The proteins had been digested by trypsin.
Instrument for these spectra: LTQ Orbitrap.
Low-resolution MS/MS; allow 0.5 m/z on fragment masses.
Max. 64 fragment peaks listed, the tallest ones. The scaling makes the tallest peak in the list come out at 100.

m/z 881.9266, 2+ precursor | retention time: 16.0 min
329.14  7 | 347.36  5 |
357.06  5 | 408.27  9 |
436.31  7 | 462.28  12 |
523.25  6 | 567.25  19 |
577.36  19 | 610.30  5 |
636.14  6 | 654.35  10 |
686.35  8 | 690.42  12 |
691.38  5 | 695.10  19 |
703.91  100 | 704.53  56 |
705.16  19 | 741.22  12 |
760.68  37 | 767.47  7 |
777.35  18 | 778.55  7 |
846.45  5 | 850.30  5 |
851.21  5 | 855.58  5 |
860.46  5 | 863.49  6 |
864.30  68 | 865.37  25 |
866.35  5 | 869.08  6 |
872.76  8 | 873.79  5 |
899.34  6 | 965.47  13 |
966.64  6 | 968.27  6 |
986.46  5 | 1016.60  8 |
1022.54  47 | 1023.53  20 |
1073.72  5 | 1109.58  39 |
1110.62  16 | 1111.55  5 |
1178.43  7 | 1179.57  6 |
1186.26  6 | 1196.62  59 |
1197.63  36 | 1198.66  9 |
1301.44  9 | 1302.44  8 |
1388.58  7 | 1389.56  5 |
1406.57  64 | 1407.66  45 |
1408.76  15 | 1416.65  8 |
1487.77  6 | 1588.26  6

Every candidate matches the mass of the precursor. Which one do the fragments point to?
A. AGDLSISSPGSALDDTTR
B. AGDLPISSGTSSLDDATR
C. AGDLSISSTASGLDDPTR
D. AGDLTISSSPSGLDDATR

AGDLPISSGTSSLDDATR, listed as B.

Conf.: high
Labelled peaks: y3 = 347.36 | y4 = 462.28 | y5 = 577.36 | y6 = 690.42 | y7 = 777.35 | y8 = 864.30 | y9 = 965.47 | y10 = 1022.54 | y11 = 1109.58 | y12 = 1196.62 | y14 = 1406.57 | y14^2+ = 703.91 | y15^2+ = 760.68 | b4 = 357.06 | b6 = 567.25 | b7 = 654.35 | b8 = 741.22 | b10 = 899.34 | b11 = 986.46 | b12 = 1073.72 | b14 = 1301.44 | b15 = 1416.65 | b16 = 1487.77 | y12-H2O = 1178.43 | y14-H2O^2+ = 695.10 | b5-H2O = 436.31 | y6 isotope = 691.38 | y8 isotope = 865.37 | y9 isotope = 966.64 | y10 isotope = 1023.53 | y11 isotope = 1110.62 | y12 isotope = 1197.63 | b14 isotope = 1302.44 | y14 isotope = 1407.66